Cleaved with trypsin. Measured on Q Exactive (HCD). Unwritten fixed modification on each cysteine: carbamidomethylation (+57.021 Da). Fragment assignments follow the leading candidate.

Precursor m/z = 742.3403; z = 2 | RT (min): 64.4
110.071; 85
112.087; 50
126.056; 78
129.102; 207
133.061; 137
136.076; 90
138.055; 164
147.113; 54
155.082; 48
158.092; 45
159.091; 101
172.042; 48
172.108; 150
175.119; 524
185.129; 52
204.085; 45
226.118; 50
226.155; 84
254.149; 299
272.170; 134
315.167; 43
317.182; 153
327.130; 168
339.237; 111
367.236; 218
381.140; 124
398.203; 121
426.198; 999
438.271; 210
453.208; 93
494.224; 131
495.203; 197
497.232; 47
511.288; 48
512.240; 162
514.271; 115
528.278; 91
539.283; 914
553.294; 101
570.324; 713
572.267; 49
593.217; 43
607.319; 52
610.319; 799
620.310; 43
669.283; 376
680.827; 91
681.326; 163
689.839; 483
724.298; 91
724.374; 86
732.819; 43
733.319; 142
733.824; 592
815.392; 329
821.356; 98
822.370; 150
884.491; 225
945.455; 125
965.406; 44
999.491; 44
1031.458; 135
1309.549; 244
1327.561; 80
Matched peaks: -
Candidate sequences: unknown
Observed mass: 1482.666 Da